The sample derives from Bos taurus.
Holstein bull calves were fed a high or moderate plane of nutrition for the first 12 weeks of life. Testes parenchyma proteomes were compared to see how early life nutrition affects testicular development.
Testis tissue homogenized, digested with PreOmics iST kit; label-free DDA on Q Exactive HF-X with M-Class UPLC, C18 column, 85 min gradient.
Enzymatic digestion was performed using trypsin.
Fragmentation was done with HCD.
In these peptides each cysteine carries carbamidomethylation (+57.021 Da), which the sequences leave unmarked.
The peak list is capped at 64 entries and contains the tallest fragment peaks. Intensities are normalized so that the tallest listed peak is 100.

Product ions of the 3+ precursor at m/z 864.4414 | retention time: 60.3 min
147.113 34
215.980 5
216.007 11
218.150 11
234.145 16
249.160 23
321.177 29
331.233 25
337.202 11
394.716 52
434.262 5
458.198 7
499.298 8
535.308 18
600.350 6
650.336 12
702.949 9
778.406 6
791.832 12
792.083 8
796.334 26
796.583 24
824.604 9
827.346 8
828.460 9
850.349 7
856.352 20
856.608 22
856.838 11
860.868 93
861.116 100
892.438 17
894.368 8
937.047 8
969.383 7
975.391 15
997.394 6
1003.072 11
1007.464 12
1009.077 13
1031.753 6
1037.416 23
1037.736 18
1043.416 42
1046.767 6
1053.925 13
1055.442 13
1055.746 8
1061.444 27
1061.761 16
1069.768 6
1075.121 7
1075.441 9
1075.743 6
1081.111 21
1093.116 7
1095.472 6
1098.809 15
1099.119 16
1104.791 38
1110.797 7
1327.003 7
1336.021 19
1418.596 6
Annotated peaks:
499.298,y4
600.350,y5
828.460,y7
Peptide: LQEANAQLAEQAGPQDVEVTPVQR (0.60) / anything else (0.40)